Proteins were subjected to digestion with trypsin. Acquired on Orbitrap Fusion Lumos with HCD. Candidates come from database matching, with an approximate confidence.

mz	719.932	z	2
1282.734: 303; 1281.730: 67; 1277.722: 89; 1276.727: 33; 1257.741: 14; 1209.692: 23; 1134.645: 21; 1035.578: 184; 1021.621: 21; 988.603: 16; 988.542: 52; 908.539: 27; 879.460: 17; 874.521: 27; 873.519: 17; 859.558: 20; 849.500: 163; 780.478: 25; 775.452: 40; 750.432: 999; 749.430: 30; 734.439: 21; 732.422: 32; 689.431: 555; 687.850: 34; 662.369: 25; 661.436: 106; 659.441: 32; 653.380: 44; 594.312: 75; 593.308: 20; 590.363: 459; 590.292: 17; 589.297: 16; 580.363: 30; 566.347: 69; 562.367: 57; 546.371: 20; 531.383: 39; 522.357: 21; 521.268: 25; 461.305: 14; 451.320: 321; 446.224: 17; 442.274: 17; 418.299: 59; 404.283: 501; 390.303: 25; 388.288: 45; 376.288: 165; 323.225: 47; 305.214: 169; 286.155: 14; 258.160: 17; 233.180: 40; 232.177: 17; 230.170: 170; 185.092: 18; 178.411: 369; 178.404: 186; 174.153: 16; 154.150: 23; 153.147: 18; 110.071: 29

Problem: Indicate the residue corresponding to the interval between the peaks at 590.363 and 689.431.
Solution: Observed difference: 99.068. Matching residue: valine (V). Residue mass: 99.068.

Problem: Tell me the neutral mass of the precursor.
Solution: 1437.849 Da, which is the difference m/z − 1.00728 multiplied by 2.

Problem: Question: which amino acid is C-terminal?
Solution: Lysine, i.e. K.

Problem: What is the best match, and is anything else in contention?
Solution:
1. (tmtpro)-VWVPSDK(tmtpro) (firm)

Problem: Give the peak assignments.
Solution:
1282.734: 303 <none>; 1281.730: 67 <none>; 1277.722: 89 <none>; 1276.727: 33 <none>; 1257.741: 14 <none>; 1209.692: 23 <none>; 1134.645: 21 <none>; 1035.578: 184 <y6>; 1021.621: 21 <none>; 988.603: 16 <none>; 988.542: 52 <b6>; 908.539: 27 <none>; 879.460: 17 <none>; 874.521: 27 <none>; 873.519: 17 <b5>; 859.558: 20 <none>; 849.500: 163 <y5>; 780.478: 25 <none>; 775.452: 40 <none>; 750.432: 999 <y4>; 749.430: 30 <none>; 734.439: 21 <none>; 732.422: 32 <y4-H2O>; 689.431: 555 <b3>; 687.850: 34 <none>; 662.369: 25 <none>; 661.436: 106 <a3>; 659.441: 32 <none>; 653.380: 44 <y3>; 594.312: 75 <none>; 593.308: 20 <none>; 590.363: 459 <b2>; 590.292: 17 <none>; 589.297: 16 <none>; 580.363: 30 <none>; 566.347: 69 <y2>; 562.367: 57 <a2>; 546.371: 20 <none>; 531.383: 39 <none>; 522.357: 21 <none>; 521.268: 25 <none>; 461.305: 14 <none>; 451.320: 321 <y1>; 446.224: 17 <none>; 442.274: 17 <none>; 418.299: 59 <none>; 404.283: 501 <b1>; 390.303: 25 <none>; 388.288: 45 <none>; 376.288: 165 <a1>; 323.225: 47 <none>; 305.214: 169 <tag ion>; 286.155: 14 <int WV>; 258.160: 17 <int WV-CO>; 233.180: 40 <none>; 232.177: 17 <none>; 230.170: 170 <none>; 185.092: 18 <int PS>; 178.411: 369 <none>; 178.404: 186 <none>; 174.153: 16 <none>; 154.150: 23 <none>; 153.147: 18 <none>; 110.071: 29 <none>

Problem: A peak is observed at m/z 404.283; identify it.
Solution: m/z: 404.283 | Ion: b1 | Description: the first residue (V), charge 1+

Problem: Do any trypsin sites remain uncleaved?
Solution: It has none.

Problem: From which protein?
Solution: Myosin-9 (MYH9, P35579), residues 32 to 38.

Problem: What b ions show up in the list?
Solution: b1, b2, b3, b5 and b6.